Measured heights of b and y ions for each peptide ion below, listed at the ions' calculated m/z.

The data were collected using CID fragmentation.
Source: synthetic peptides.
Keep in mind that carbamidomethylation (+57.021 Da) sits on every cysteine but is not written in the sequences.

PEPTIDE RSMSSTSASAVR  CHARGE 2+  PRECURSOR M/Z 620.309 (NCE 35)
175.119 120 y1
244.140 30 b2
274.187 20 y2
345.224 40 y3
375.181 40 b3
389.706 10 y8++
404.685 30 b8++
432.257 50 y4
433.222 20 y9++
448.201 60 b9++
462.213 60 b4
483.719 40 b10++
498.743 20 y10++
503.294 50 y5
533.253 60 b11++
542.259 50 y11++
549.245 60 b5
590.326 260 y6
650.293 70 b6
691.373 100 y7
737.325 100 b7
778.405 160 y8
808.362 220 b8
865.437 180 y9
895.394 160 b9
966.431 639 b10
996.478 330 y10
1065.499 999 b11
1083.510 609 y11

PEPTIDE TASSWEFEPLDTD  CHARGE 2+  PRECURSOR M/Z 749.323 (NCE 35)
235.092 30 y2
350.119 40 y3
533.235 60 b5
560.256 999 y5
662.278 160 b6
689.299 360 y6
809.346 200 b7
836.367 170 y7
938.389 769 b8
965.410 140 y8
1035.442 10 b9
1148.526 100 b10
1151.489 30 y9
1238.521 20 y10
1263.553 120 b11

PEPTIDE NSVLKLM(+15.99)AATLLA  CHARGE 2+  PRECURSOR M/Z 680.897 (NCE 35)
203.139 27 y2
301.151 67 b3
316.223 27 y3
328.211 13 b6++
414.235 54 b4
417.271 54 y4
472.765 13 b9++
488.308 27 y5
523.289 162 b10++
542.330 40 b5
559.345 54 y6
580.360 999 y11++
623.876 54 y12++
636.373 985 b12++
655.414 54 b6
706.380 13 y7
802.449 95 b7
819.464 27 y8
873.486 54 b8
944.523 135 b9
947.559 54 y9
1045.571 108 b10
1060.643 81 y10
1158.655 175 b11
1159.712 95 y11

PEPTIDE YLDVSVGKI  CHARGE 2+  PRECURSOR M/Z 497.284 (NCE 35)
260.197 30 y2
277.155 280 b2
317.218 110 y3
392.182 170 b3
416.287 130 y4
431.737 90 b8++
491.250 140 b4
503.319 110 y5
578.282 60 b5
602.387 120 y6
677.350 80 b6
717.414 999 y7
734.372 40 b7
830.498 50 y8
862.467 240 b8

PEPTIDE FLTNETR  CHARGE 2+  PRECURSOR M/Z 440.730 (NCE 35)
261.160 285 b2
276.167 71 y2
310.654 18 y5++
362.207 54 b3
405.209 18 y3
519.252 89 y4
605.293 36 b5
620.300 999 y5
733.384 36 y6

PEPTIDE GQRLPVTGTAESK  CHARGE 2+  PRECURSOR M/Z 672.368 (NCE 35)
234.145 250 y2
296.650 10 y6++
342.188 200 b3
363.187 70 y3
434.225 90 y4
455.272 170 b4
455.759 90 b9++
491.277 30 b10++
501.777 30 y10++
535.272 400 y5
552.325 50 b5
555.799 70 b11++
579.828 100 y11++
592.294 170 y6
599.315 70 b12++
643.857 80 y12++
651.394 450 b6
693.341 260 y7
752.441 180 b7
792.410 30 y8
809.463 80 b8
889.463 360 y9
910.510 180 b9
981.548 280 b10
1002.547 180 y10
1110.590 999 b11
1158.648 20 y11
1197.622 250 b12

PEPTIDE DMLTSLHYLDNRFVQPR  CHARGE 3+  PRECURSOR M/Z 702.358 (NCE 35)
247.075 80 b2
272.172 10 y2
360.159 40 b3
400.230 10 y3
458.759 839 y7++
461.206 40 b4
499.299 20 y4
516.273 40 y8++
572.815 40 y9++
646.367 40 y5
654.346 100 y10++
661.323 20 b6
722.876 460 y11++
730.354 20 b12++
779.418 230 y12++
798.381 40 b7
822.934 569 y13++
853.422 10 b14++
873.458 999 y14++
916.511 30 y7
917.451 40 b15++
930.000 500 y15++
961.445 20 b8
1074.529 20 b9
1189.556 220 b10

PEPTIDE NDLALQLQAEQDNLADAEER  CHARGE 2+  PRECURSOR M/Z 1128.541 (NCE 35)
343.161 80 b3
414.198 90 b4
433.204 170 y3
504.241 320 y4
527.282 100 b5
619.268 450 y5
645.284 20 y11++
655.341 170 b6
690.305 470 y6
768.425 280 b7
801.374 20 y14++
803.389 180 y7
865.403 10 y15++
896.484 240 b8
917.432 350 y8
921.945 160 y16++
957.464 90 y17++
967.521 330 b9
1014.006 30 y18++
1032.459 420 y9
1096.563 360 b10
1160.518 480 y10
1224.622 190 b11
1289.560 689 y11
1339.649 160 b12
1360.598 999 y12
1453.692 110 b13
1488.656 519 y13
1566.776 390 b14
1601.740 519 y14
1637.813 220 b15
1729.799 200 y15
1752.840 200 b16
1823.877 140 b17
1842.883 120 y16
1913.920 40 y17
1952.920 80 b18